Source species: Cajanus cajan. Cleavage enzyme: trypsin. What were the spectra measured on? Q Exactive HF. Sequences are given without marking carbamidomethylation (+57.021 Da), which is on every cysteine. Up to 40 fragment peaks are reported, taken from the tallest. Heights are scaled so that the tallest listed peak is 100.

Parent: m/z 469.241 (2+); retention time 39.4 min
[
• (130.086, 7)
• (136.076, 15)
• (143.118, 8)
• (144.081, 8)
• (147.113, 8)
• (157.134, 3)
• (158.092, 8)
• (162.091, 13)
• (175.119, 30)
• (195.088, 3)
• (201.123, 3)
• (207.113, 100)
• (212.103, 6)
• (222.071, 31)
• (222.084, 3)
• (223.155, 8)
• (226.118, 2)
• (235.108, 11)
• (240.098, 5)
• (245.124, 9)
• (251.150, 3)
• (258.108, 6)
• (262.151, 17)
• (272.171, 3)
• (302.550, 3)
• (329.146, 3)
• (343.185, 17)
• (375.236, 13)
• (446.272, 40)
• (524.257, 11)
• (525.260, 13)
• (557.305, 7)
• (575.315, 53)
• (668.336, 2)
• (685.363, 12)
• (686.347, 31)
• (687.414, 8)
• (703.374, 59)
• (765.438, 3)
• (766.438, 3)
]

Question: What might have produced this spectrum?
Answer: SFQEAISR
Certainty: very strong, 99%
Lower-ranked matches: none close

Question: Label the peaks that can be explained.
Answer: 158.09 (y1-NH3), 175.12 (y1), 201.12 (int. IS), 207.11 (a2), 235.11 (b2), 240.10 (int. QE-H2O), 245.12 (y2-NH3), 258.11 (int. QE), 262.15 (y2), 329.15 (int. QEA), 343.19 (y6-H2O++), 375.24 (y3), 446.27 (y4), 557.31 (y5-H2O), 575.32 (y5), 685.36 (y6-H2O), 686.35 (y6-NH3), 703.37 (y6)

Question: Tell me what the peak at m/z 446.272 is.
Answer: Peak at m/z 446.272, assigned y4: the last 4 residues (AISR), charge 1+.